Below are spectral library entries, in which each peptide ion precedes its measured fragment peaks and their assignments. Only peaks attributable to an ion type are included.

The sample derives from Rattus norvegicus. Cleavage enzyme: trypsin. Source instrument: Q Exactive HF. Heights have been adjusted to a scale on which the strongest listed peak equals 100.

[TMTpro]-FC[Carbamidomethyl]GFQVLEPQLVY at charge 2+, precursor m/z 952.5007
120.08 27 (imm. F)
136.08 5 (imm. Y)
185.16 7 (internal VL-CO)
198.12 9 (internal PQ-CO)
213.16 6 (internal VL)
226.12 74 (internal PQ)
242.15 4 (internal QL)
243.13 5 (internal LE)
305.21 7 (cleaved tag)
339.20 55 (internal PQL)
424.29 3 (a1)
438.27 17 (internal PQLV)
452.28 14 (b1)
468.24 3 (internal LEPQ)
612.31 11 (b2)
619.35 8 (y5)
669.34 28 (b3)
788.41 14 (a4)
816.40 51 (b4)
916.47 10 (a5)
944.46 100 (b5)
1015.54 11 (a6)
1043.53 87 (b6)
1128.62 4 (a7)
1156.62 46 (b7)
1257.66 9 (a8)
1285.66 72 (b8)
Estimated confidence: 0.99

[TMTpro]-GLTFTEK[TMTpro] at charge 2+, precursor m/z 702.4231
120.08 3 (imm. F)
305.21 8 (cleaved tag)
362.24 9 (b1)
447.32 5 (a2)
451.32 16 (y1)
475.32 11 (b2)
548.37 2 (a3)
558.36 2 (b3-H2O)
576.37 13 (b3)
580.36 9 (y2)
681.41 14 (y3)
695.44 4 (a4)
705.43 3 (b4-H2O)
723.44 12 (b4)
796.49 2 (a5)
806.47 3 (b5-H2O)
824.48 9 (b5)
828.48 11 (y4)
925.53 2 (a6)
929.53 12 (y5)
935.52 3 (b6-H2O)
953.53 13 (b6)
1042.61 4 (y6)
1403.84 100 (precursor)
Estimated confidence: 0.99

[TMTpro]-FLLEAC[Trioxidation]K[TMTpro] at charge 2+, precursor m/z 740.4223
120.08 3 (imm. F)
305.21 11 (cleaved tag)
424.29 5 (a1)
451.32 100 (y1)
452.28 25 (b1)
537.37 2 (a2)
565.37 27 (b2)
584.30 3 (y2-H2O)
602.31 22 (y2)
650.46 2 (a3)
673.35 9 (y3)
678.45 25 (b3)
779.50 3 (a4)
784.38 7 (y4-H2O)
802.39 2 (y4)
807.49 34 (b4)
850.54 3 (a5)
878.53 51 (b5)
915.48 6 (y5)
1028.56 5 (y6)
1479.84 19 (precursor)
Estimated confidence: 0.90

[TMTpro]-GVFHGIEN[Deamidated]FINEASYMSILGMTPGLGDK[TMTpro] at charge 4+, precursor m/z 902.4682
120.08 11 (imm. F)
136.08 27 (imm. Y)
305.21 9 (cleaved tag)
451.32 32 (y1)
623.37 20 (y3)
736.45 4 (y4)
745.43 8 (b4)
793.47 12 (y5)
802.45 6 (b5)
867.45 20 (b13++)
885.46 100 (y14-NH3++)
890.53 73 (y6)
991.57 7 (y7)
1037.52 35 (y17++)
1044.58 6 (b7)
1159.60 19 (b8)
1179.62 9 (y9)
1419.76 25 (b10)
1966.97 19 (b15-NH3)
Estimated confidence: 0.98